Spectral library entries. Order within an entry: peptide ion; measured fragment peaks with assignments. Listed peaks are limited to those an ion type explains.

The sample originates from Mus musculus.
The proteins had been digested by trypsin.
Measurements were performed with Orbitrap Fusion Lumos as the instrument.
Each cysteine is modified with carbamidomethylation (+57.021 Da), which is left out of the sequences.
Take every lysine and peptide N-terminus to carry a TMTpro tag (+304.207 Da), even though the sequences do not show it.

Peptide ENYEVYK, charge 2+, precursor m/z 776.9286
136.075=1510 = immonium Y
305.214=9999 = whole tag
406.261=3169 = a1
407.156=877 = internal-NYE
434.256=2482 = b1
451.319=7869 = y1
548.299=2541 = b2
614.382=2466 = y2
683.367=2393 = a3
711.365=1061 = b3
713.451=1617 = y3
840.404=9084 = b4
939.471=1322 = b5
How sure: confident, 99%

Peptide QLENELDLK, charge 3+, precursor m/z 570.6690
201.123=729 = internal-LD-CO
215.138=313 = internal-LE-CO
216.097=474 = internal-EN-CO
225.123=278 = internal-LE-H2O
226.082=1784 = internal-EN-H2O
229.117=342 = internal-LD
243.133=336 = internal-LE
244.092=1338 = internal-EN
305.214=2024 = whole tag
357.176=342 = internal-LEN
405.277=938 = a1
433.272=8344 = b1
451.319=9999 = y1
518.361=1011 = a2
529.329=644 = b2-NH3
546.356=5600 = b2
564.403=4267 = y2
647.404=868 = a3
661.424=654 = y3-H2O
675.398=5844 = b3
679.430=4921 = y3
761.445=246 = a4
789.440=3589 = b4
792.513=688 = y4
890.487=950 = a5
901.458=471 = b5-NH3
918.483=4550 = b5
1146.595=691 = b7
How sure: confident, 99%

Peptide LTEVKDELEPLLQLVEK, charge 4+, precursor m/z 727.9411
183.149=652 = internal-PL-CO
211.144=754 = internal-PL
214.155=127 = internal-LQ-CO
242.149=376 = internal-LQ
243.133=134 = internal-EL
245.076=151 = internal-DE
305.214=304 = whole tag
324.228=301 = internal-PLL
355.233=107 = internal-LLQ
418.298=406 = b1
451.319=1908 = y1
452.286=583 = internal-PLLQ
519.345=179 = b2
548.336=143 = internal-KD
562.351=536 = y2-H2O
580.362=3125 = y2
630.377=106 = b3-H2O
677.378=126 = internal-KDE
679.430=2148 = y3
747.455=305 = b4
792.514=899 = y4
903.546=195 = y5-NH3
920.571=232 = y5
1179.757=1413 = b5
1276.774=107 = b6-H2O
1294.781=2284 = b6
1395.832=288 = a7
1405.817=200 = b7-H2O
1423.826=3769 = b7
1508.915=341 = a8
1518.899=198 = b8-H2O
1536.910=2527 = b8
1637.957=839 = a9
1647.942=518 = b9-H2O
1665.952=9999 = b9
1763.004=1192 = b10
1848.093=667 = a11
1858.078=220 = b11-H2O
1876.087=2700 = b11
1961.176=162 = a12
1989.172=680 = b12
2117.230=337 = b13
2230.317=177 = b14
How sure: confident, 99%